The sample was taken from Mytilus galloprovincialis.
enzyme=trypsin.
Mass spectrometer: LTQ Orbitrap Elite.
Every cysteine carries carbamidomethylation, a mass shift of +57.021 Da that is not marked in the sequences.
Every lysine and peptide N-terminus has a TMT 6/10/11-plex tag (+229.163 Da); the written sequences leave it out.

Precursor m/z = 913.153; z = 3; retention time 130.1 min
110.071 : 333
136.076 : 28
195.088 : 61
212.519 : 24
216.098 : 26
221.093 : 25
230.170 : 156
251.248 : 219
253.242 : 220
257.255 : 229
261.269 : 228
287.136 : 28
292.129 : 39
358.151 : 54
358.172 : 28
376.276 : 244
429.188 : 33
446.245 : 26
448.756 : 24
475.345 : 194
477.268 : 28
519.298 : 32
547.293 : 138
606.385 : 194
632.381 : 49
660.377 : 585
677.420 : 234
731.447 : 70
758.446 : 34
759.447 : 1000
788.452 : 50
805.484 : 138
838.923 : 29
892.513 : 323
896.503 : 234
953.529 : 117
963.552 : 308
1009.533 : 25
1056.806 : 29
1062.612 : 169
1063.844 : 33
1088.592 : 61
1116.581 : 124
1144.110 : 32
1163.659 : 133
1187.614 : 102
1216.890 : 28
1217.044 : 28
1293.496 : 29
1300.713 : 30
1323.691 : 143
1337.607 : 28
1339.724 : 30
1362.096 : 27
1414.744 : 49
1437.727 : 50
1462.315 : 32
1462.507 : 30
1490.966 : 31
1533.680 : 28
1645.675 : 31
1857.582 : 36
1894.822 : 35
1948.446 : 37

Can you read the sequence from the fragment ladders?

Given a precursor m/z of 913.153 and a charge of 3+, the neutral mass equals 2736.437 Da.

Starting from water plus a proton (19.018), the y series reads from the C-terminus:
y1 376.276: +357.258 = K(+229.16)
y2 475.345: +99.069 = V
y3 606.385: +131.040 = M
y4 677.420: +71.035 = A
y5 805.484: +128.064 = Q
y6 892.513: +87.029 = S
y7 963.552: +71.039 = A
y8 1062.612: +99.060 = V
y9 1163.659: +101.047 = T
y10 1323.691: +160.032 = C(+57.02)
y11 1437.727: +114.036 = N
Between the last y ion and the whole peptide (MH+): 1299.72 = an open gap

b ladder, starting at 1.007 for a proton, read from the N-terminus:
b2 446.245: +445.238 = maybe D + T, or E + S, after taking off the terminal +229.16; order not shown
b3 547.293: +101.048 = T
b4 660.377: +113.084 = L/I
b5 759.447: +99.070 = V
b6 896.503: +137.056 = H
b7 953.529: +57.026 = G
b8 1116.581: +163.052 = Y
b9 1187.614: +71.033 = A
b10 1300.713: +113.099 = L/I
b11 1414.744: +114.031 = N

These singly charged ions give only part of the sequence: <gap 445.238>TLVHGYALNCTVASQAMVK. L stands for leucine or isoleucine, which have the same mass.

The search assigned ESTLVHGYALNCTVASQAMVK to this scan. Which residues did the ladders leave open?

The gap of 445.238 is (tmt)-ES, calculated 445.238.
Total: 2736.434 Da calculated, 2736.437 Da from the precursor.

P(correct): 98%
Ions assigned:
mz,ion
110.071,imm. H
136.076,imm. Y
195.088,int(HG)
216.098,int(SQ)
221.093,int(GY)
230.170,cleaved tag
287.136,int(ASQ)
292.129,int(GYA)
358.151,int(HGY)
358.172,int(ASQA)
376.276,y1
429.188,int(HGYA)
446.245,b2
448.756,b6++
475.345,y2
477.268,b7++
519.298,a3
547.293,b3
606.385,y3
632.381,a4
660.377,b4
677.420,y4
731.447,a5
759.447,b5
788.452,y5-NH3
805.484,y5
892.513,y6
896.503,b6
953.529,b7
963.552,y7
1062.612,y8
1088.592,a8
1116.581,b8
1163.659,y9
1187.614,b9
1300.713,b10
1323.691,y10
1414.744,b11
1437.727,y11